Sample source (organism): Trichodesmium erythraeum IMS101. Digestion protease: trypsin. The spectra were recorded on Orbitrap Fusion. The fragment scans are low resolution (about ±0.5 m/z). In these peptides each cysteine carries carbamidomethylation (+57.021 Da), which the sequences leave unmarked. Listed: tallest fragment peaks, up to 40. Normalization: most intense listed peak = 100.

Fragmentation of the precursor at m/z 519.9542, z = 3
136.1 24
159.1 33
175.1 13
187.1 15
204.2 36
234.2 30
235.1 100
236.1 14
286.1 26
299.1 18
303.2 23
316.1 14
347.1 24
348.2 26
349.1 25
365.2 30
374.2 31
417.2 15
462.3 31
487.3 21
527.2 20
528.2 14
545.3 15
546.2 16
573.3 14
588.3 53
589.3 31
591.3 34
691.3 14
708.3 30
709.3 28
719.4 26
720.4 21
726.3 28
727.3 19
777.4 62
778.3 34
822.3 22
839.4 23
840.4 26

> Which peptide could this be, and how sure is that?
QVHPTYLMTLAVGK
Certainty: 99%

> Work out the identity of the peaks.
  204.2 y2
  303.2 y3
  374.2 y4
  487.3 y5
  588.3 y6
  719.4 y7
  417.2 y8^2+
  365.2 b3
  462.3 b4
  726.3 b6
  839.4 b7
  286.1 y3-17
  347.1 b3-18
  348.2 b3-17
  545.3 b5-18
  546.2 b5-17
  708.3 b6-18
  822.3 b7-17
  527.2 b9-18^2+
  136.1 immonium Y

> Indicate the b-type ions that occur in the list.
b3, b4, b6 and b7.

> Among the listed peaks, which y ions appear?
y2, y3, y4, y5, y6, y7 and y8.

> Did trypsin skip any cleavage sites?
No missed cleavages.

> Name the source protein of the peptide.
Aminopeptidase N (Tery_0295, Q119P9), residues 200 to 213.